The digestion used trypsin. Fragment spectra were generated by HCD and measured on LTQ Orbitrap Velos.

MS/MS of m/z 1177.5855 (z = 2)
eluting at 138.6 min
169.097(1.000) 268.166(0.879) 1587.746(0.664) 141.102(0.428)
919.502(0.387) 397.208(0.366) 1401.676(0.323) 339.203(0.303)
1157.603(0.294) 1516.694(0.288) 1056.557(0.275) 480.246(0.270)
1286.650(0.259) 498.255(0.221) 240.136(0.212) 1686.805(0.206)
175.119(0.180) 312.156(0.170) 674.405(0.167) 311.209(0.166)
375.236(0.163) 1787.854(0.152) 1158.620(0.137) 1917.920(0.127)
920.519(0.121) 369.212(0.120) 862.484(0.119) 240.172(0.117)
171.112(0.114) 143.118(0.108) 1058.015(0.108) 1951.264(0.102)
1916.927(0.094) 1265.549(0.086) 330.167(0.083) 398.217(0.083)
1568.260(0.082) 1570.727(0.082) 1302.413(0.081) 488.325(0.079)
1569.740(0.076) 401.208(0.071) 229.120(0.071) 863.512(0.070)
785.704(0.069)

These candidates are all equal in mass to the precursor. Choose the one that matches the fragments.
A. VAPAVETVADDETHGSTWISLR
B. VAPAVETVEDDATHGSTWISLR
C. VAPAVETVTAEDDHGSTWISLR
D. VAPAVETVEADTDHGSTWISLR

VAPAVETVADDETHGSTWISLR (A).

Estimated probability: 99%
Assigned peaks:
internal AP-CO: 141.10
a2: 143.12
internal AP: 169.10
b2: 171.11
y1: 175.12
internal VE: 229.12
internal APA: 240.14
a3: 240.17
b3: 268.17
a4: 311.21
internal VET-H2O: 312.16
internal VET: 330.17
b4: 339.20
y3: 375.24
internal PAVE: 397.21
y4: 488.33
internal PAVET: 498.26
y5: 674.41
y7: 862.48
y8: 919.50
y9: 1056.56
y10: 1157.60
y11: 1286.65
y12: 1401.68
y13: 1516.69
y14-H2O: 1569.74
y14-NH3: 1570.73
y14: 1587.75
y15: 1686.81
y16: 1787.85
y17: 1916.93
y17 M+1: 1917.92